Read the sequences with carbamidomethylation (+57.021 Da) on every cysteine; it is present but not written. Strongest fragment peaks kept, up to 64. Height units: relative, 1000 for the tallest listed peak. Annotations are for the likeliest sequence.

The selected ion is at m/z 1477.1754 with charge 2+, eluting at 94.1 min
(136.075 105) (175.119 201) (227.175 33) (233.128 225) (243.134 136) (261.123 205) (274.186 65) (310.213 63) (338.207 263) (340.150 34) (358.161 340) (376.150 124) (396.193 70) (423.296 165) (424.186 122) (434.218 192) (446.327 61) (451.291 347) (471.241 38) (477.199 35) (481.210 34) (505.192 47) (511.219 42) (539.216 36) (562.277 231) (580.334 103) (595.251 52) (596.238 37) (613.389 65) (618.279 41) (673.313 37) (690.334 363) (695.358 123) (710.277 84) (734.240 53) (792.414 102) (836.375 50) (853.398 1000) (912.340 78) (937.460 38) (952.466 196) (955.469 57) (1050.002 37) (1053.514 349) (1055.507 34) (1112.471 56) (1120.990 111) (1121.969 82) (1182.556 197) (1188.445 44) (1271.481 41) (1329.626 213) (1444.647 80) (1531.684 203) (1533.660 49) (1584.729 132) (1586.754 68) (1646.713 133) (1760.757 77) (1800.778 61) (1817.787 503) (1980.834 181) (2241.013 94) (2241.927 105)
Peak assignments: y1 (175.119) | y2 (274.186) | y3 (434.218) | y4 (562.277) | y5 (690.334) | y6 (853.398) | y7 (952.466) | y8 (1053.514) | y9 (1182.556) | y10 (1329.626) | y11 (1444.647) | y12 (1531.684) | y13 (1646.713) | y14 (1760.757) | y15 (1817.787) | y16 (1980.834) | y18^2 (1120.990) | b2 (243.134) | y5-NH3 (673.313) | y6-NH3 (836.375) | y18-NH3^2 (1112.471) | b3-H2O (338.207) | b4-H2O (451.291) | b5-H2O (580.334) | b6-H2O (695.358) | b7-H2O (792.414) | b8-H2O (955.469) | LI internal (227.175) | PY-CO internal (233.128) | PY internal (261.123) | IED-H2O internal (340.150) | IED internal (358.161) | DPY internal (376.150) | PYY internal (424.186) | IIED internal (471.241) | PYYG internal (481.210) | EDPY internal (505.192) | DPYY internal (539.216) | PYYGN internal (595.251) | PYYGND internal (710.277) | immonium Y (136.075)
Best candidate: Q[+0.9840]LIIEDPYYGNDSDFETVYQQCVR
Assignment confidence: uncertain
Lower-ranked matches: QLIIEDPYYGNDSDFETVYQQCVR at M+1 - outside chance
Source protein: Low molecular weight phosphotyrosine protein phosphatase (ACP1, P24666)
Location: 125-148
Taxon: Homo sapiens

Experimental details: The biological source of the sample is Homo sapiens. Recorded for this sample: material: liver tissue; method: LC-MS/MS, Q Exactive HF. Proteins were cut into peptides with trypsin. Which fragmentation method? HCD.